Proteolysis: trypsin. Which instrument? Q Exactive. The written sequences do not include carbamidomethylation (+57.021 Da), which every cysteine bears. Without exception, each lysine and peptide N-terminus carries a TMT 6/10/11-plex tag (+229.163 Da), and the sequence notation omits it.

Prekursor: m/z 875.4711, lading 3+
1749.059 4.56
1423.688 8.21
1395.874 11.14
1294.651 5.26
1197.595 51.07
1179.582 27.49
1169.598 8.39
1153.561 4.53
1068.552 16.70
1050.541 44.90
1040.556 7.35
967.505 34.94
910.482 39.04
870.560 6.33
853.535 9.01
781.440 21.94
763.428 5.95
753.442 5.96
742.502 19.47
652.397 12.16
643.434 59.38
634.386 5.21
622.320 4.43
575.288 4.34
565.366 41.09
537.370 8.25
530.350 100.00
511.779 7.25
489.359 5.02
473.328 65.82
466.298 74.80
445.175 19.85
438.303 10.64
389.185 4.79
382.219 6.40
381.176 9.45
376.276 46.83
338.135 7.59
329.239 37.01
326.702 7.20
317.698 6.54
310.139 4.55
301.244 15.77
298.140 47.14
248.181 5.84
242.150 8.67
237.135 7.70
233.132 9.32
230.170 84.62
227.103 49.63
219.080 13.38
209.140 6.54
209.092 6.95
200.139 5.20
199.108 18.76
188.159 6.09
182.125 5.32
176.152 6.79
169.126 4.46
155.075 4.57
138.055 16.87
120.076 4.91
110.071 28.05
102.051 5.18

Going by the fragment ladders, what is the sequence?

From precursor m/z 875.4711 and charge 3+, the neutral mass comes to 2623.391 Da.

From a start of water plus a proton (19.018), the y ions read from the C-terminal end:
y1 376.276: +357.258 = K(+229.16)
y2 473.328: +97.052 = P
y3 530.350: +57.022 = G
y4 643.434: +113.084 = L/I
y5 742.502: +99.068 = V
y6 870.560: +128.058 = Q
Between the last y ion and the whole peptide (MH+): 1753.84 = a gap that this step does not resolve

Stepping through the b ions from the N-terminus, beginning from a proton (1.007):
b1 329.239: +328.232 = V with the terminal +229.16
b2 466.298: +137.059 = H
b3 565.366: +99.068 = V
b4 652.397: +87.031 = S
b5 781.440: +129.043 = E
b6 910.482: +129.042 = E
b7 967.505: +57.023 = G
b8 1068.552: +101.047 = T
b9 1197.595: +129.043 = E
b10 1294.651: +97.056 = P
b11 1423.688: +129.037 = E

Across the two ladders, b 1423.688 to the complement of y 870.560: 331.16 = a gap that this step does not resolve

Combined: VHVSEEGTEPE(331.16 Da)QVLGPK. These steps give only the mass of each gap. Any L could be I.

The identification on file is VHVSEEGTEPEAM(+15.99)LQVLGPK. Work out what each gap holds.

The gap of 331.16 is AM(+15.99)L, calculated 331.157.
Calculated mass 2623.393 Da; observed 2623.391 Da.

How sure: very high
Matched peaks: 110.071 imm. H | 199.108 internal EP-CO | 209.092 internal EP-H2O | 209.140 internal HV-CO | 219.080 internal AM(+15.99) | 227.103 internal EP | 230.170 intact tag | 237.135 internal HV | 242.150 internal LQ | 298.140 internal PEA | 301.244 a1 | 317.698 b4-H2O^2+ | 326.702 b4^2+ | 329.239 b1 | 376.276 y1 | 382.219 b5-H2O^2+ | 389.185 internal M(+15.99)LQ | 438.303 a2 | 445.175 internal PEAM(+15.99) | 466.298 b2 | 473.328 y2 | 530.350 y3 | 537.370 a3 | 565.366 b3 | 634.386 b4-H2O | 643.434 y4 | 652.397 b4 | 742.502 y5 | 753.442 a5 | 763.428 b5-H2O | 781.440 b5 | 853.535 y6-NH3 | 870.560 y6 | 910.482 b6 | 967.505 b7 | 1040.556 a8 | 1050.541 b8-H2O | 1068.552 b8 | 1169.598 a9 | 1179.582 b9-H2O | 1197.595 b9 | 1294.651 b10 | 1423.688 b11